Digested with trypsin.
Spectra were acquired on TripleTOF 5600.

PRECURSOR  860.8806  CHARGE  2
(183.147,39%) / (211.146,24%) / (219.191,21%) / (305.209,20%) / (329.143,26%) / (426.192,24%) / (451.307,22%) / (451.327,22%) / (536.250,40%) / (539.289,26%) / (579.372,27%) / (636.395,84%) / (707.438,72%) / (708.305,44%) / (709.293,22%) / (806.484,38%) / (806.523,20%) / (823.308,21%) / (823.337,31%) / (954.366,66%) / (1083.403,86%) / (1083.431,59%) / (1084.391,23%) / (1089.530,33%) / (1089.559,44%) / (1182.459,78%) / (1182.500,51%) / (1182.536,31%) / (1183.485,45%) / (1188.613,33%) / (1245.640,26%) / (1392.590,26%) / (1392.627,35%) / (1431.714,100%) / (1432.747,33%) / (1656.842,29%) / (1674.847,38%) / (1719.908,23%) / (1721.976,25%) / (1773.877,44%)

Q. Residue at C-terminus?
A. Arginine, symbol R.

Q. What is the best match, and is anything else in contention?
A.
1) VDNPIVEMDGDEMTR, 99%

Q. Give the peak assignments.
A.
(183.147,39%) none / (211.146,24%) none / (219.191,21%) none / (305.209,20%) none / (329.143,26%) b3 / (426.192,24%) b4 / (451.307,22%) none / (451.327,22%) none / (536.250,40%) y4 / (539.289,26%) b5 / (579.372,27%) none / (636.395,84%) none / (707.438,72%) none / (708.305,44%) y6 / (709.293,22%) none / (806.484,38%) none / (806.523,20%) none / (823.308,21%) none / (823.337,31%) y7 / (954.366,66%) y8 / (1083.403,86%) y9 / (1083.431,59%) none / (1084.391,23%) none / (1089.530,33%) none / (1089.559,44%) none / (1182.459,78%) y10 / (1182.500,51%) none / (1182.536,31%) none / (1183.485,45%) none / (1188.613,33%) none / (1245.640,26%) none / (1392.590,26%) none / (1392.627,35%) y12 / (1431.714,100%) none / (1432.747,33%) none / (1656.842,29%) none / (1674.847,38%) none / (1719.908,23%) none / (1721.976,25%) none / (1773.877,44%) none